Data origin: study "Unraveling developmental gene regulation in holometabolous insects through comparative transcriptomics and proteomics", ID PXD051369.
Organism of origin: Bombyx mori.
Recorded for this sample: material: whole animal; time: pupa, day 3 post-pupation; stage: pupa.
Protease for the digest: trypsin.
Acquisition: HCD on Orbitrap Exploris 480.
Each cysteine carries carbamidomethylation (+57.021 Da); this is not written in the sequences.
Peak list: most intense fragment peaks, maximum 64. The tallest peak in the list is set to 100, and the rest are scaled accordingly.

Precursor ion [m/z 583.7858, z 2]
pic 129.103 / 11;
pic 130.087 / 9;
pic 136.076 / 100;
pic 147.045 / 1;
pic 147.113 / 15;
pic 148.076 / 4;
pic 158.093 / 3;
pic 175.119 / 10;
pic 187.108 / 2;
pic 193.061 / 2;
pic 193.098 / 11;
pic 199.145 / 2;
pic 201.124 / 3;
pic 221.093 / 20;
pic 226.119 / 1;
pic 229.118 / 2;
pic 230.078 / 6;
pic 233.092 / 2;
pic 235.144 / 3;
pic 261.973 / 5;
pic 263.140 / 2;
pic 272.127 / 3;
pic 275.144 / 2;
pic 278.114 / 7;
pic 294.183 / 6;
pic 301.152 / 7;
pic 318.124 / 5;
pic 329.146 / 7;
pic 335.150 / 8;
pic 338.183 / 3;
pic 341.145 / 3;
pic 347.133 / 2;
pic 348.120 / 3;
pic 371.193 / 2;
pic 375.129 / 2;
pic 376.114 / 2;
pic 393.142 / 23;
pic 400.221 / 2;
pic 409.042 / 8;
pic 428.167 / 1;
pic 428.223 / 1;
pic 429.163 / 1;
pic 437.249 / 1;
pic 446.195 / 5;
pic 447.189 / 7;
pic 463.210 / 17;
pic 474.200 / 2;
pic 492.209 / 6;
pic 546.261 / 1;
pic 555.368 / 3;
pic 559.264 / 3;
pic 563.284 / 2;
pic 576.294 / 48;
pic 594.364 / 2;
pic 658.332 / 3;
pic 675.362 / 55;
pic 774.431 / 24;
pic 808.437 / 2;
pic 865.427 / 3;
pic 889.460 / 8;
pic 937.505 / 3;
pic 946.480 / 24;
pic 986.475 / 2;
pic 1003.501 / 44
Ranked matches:
1. YGGDVVLQCR (99%)
Molecular formula: C49H79N15O16S; Monoisotopic mass: 1165.5550 Da; Error: +1.8 ppm; Bond coverage: 9 of 9; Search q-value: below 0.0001; From protein: Hemolin (A0A8R2M4E2); Precursor neutral mass: 1165.557 Da; Residues the ladder does not order: none
Ion assignments: immonium Y (136.076), y1-NH3 (158.093), y1 (175.119), a2 (193.098), int VV (199.145), b2 (221.093), int GGD (230.078), int GDV (272.127), b3 (278.114), y2-NH3 (318.124), int GGDV (329.146), y2 (335.150), y5^2 (338.183), int GDVV (371.193), b4-H2O (375.129), b4 (393.142), y3 (463.210), b5-H2O (474.200), b5 (492.209), y4-NH3 (559.264), y4 (576.294), y5-NH3 (658.332), y5 (675.362), y6 (774.431), y7 (889.460), y8 (946.480), y9-NH3 (986.475), y9 (1003.501)